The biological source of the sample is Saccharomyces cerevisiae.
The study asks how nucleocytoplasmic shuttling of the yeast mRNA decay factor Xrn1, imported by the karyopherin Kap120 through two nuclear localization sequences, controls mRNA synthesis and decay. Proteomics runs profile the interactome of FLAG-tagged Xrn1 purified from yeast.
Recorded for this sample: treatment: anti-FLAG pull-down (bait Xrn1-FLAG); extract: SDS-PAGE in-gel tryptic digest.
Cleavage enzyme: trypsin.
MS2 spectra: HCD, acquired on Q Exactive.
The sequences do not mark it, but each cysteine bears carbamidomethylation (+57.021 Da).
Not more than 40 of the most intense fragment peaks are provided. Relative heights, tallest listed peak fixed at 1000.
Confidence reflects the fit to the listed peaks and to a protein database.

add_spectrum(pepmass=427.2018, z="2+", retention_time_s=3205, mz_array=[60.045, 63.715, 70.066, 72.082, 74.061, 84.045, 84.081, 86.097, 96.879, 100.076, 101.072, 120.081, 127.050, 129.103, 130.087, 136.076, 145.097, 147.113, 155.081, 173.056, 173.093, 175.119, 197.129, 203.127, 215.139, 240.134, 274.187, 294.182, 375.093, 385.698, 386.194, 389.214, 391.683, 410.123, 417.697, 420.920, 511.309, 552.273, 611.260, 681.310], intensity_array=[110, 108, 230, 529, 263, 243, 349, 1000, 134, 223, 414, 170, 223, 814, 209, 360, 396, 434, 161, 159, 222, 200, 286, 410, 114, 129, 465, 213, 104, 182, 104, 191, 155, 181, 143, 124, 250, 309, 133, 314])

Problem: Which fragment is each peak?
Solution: 74.061 [immonium T], 84.045 [immonium E-H2O], 84.081 [immonium K-NH3], 120.081 [immonium F], 129.103 [y_1-H2O], 130.087 [y_1-NH3], 145.097 [a_2], 147.113 [y_1], 155.081 [b_2-H2O], 173.093 [b_2], 294.182 [y_2], 391.683 [y_6++], 552.273 [y_4], 681.310 [y_5]

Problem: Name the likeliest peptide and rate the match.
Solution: ATEEEFK
Confidence: 0.99

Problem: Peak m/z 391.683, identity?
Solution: At m/z 391.683: y_6++, corresponding to the last 6 residues (TEEEFK), charge 2+.

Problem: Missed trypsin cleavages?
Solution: Zero missed sites.